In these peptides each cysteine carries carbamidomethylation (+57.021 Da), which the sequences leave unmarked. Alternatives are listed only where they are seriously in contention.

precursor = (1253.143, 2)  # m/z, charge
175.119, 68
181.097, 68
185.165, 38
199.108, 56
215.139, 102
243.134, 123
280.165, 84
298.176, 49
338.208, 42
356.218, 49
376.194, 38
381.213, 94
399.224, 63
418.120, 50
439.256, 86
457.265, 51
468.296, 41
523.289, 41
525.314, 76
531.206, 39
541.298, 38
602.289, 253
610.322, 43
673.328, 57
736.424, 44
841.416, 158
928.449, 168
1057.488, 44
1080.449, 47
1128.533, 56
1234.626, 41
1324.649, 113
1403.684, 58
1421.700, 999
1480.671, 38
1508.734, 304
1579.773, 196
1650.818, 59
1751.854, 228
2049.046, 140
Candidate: ELLTPTVTAASPPVAESPAAPENSR
Conf.: 99%
Not ruled out: none found
Chemical formula: C108H177N29O39; Matched intensity: 86%; Bond coverage: 17 of 24; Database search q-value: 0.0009; From protein: glycogenin glucosyltransferase (LOC118269648, A0A9R0DXC1); Residues: 1151-1175
Fragment assignments:
175.119, 68 (y1)
181.097, 68 (int TP-H2O)
185.165, 38 (unassigned)
199.108, 56 (int TP)
215.139, 102 (a2)
243.134, 123 (b2)
280.165, 84 (int PTV-H2O)
298.176, 49 (int PTV)
338.208, 42 (b3-H2O)
356.218, 49 (b3)
376.194, 38 (y3)
381.213, 94 (int SPPV)
399.224, 63 (int TPTV)
418.120, 50 (unassigned)
439.256, 86 (b4-H2O)
457.265, 51 (b4)
468.296, 41 (unassigned)
523.289, 41 (unassigned)
525.314, 76 (unassigned)
531.206, 39 (unassigned)
541.298, 38 (int PTVTAA)
602.289, 253 (y5)
610.322, 43 (unassigned)
673.328, 57 (y6)
736.424, 44 (b7-H2O)
841.416, 158 (y8)
928.449, 168 (y9)
1057.488, 44 (y10)
1080.449, 47 (unassigned)
1128.533, 56 (y11)
1234.626, 41 (unassigned)
1324.649, 113 (y13)
1403.684, 58 (y14-H2O)
1421.700, 999 (y14)
1480.671, 38 (unassigned)
1508.734, 304 (y15)
1579.773, 196 (y16)
1650.818, 59 (y17)
1751.854, 228 (y18)
2049.046, 140 (unassigned)

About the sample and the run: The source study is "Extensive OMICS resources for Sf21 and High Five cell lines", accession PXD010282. The study covers Spodoptera frugiperda and Trichoplusia ni. Experimental condition: strain: Sf21; material: cells; extract: tryptic peptides, high pH reversed-phase prefractionated; method: MaxQuant Andromeda peak list, HCD FTMS. For digestion, trypsin was used. Charge deconvolution was applied to those fragments whose charge was readable.